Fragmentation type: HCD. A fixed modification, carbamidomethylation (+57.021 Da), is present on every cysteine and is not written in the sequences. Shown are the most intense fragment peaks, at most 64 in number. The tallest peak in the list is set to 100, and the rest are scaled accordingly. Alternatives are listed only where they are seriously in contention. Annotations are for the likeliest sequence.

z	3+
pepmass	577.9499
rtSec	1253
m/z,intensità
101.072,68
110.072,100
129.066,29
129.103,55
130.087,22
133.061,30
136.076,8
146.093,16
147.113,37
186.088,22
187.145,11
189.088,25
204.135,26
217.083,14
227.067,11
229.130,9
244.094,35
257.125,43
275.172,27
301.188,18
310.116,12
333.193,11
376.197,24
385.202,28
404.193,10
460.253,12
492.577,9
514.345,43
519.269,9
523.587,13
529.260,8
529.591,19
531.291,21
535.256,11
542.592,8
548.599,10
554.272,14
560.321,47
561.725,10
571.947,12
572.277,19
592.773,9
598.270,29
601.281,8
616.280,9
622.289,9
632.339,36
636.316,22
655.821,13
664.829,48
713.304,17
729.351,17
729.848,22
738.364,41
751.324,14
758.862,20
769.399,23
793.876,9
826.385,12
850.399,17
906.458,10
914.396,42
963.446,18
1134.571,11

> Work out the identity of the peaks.
147.113 [y1], 204.135 [y2], 275.172 [y3], 460.253 [y5], 531.291 [y6], 632.339 [y7], 769.399 [y8], 385.202 [y8 2+], 906.458 [y9], 1134.571 [y11], 636.316 [y12 2+], 664.829 [y13 2+], 738.364 [y14 2+], 492.577 [y14 3+], 554.272 [y16 3+], 129.066 [b2], 257.125 [b3], 404.193 [b4], 598.270 [b6], 713.304 [b7], 826.385 [b8], 963.446 [b9], 601.281 [b11 2+], 129.103 [y1-H2O], 130.087 [y1-NH3], 376.197 [y8-H2O 2+], 655.821 [y13-H2O 2+], 729.848 [y14-NH3 2+], 793.876 [y15-NH3 2+], 592.773 [b11-NH3 2+], 101.072 [a2], 229.130 [a3], 571.947 [prec-H2O 3+], 572.277 [prec-NH3 3+], 186.088 [internal GQ], 310.116 [internal GHD], 110.072 [immonium H]

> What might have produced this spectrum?
AGQFGHDIHHTAGQAGK
Confidence: confident, 99%
Other candidates: none found